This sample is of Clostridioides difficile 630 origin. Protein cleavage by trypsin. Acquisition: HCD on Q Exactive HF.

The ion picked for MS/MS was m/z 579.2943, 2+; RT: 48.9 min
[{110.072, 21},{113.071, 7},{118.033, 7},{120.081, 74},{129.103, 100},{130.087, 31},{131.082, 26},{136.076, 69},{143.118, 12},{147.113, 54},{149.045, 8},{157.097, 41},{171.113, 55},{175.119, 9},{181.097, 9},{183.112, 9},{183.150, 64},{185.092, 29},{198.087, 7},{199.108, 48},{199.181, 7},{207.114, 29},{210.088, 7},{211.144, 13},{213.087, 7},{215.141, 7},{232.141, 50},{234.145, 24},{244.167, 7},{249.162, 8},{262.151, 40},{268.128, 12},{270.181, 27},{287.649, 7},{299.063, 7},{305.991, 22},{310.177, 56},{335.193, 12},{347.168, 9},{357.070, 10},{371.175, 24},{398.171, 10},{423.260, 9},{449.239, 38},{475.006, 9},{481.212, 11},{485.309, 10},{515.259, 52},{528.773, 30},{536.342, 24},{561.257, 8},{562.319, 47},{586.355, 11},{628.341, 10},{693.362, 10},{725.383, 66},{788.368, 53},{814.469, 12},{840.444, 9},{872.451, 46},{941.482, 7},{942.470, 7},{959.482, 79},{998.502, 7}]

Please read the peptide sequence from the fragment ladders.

The precursor has m/z 579.2943 and charge 2+, which gives a neutral mass of 1156.574 Da.

y ions: C-terminus first, starting mass water plus a proton (19.018):
y1 147.113: +128.095 = K
y2 234.145: +87.032 = S
y3 335.193: +101.048 = T
y4 449.239: +114.046 = N
y5 562.319: +113.080 = L/I
y6 725.383: +163.064 = Y
y7 872.451: +147.068 = F
y8 959.482: +87.031 = S
Delta (MH+ - last y): 198.10 = a gap that fits P + T (order open)

What the steps support is <198.10>SFYLNTSK; they leave the rest open. Any L could be I.

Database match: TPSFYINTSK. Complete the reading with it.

TP accounts for the 198.10 gap (calc. 198.100).
Total: 1156.576 Da calculated, 1156.574 Da from the precursor.

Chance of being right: 0.99
Matched peaks: {"147.113": "y1+", "234.145": "y2+", "335.193": "y3+", "449.239": "y4+", "562.319": "y5+", "725.383": "y6+", "872.451": "y7+", "959.482": "y8+", "528.773": "y9++", "199.108": "b2+", "129.103": "y1-H2O+", "130.087": "y1-NH3+", "941.482": "y8-H2O+", "181.097": "b2-H2O+", "268.128": "b3-H2O+", "171.113": "a2+", "157.097": "internal-PS-CO", "185.092": "internal-PS", "398.171": "internal-SFY", "120.081": "imm F", "136.076": "imm Y"}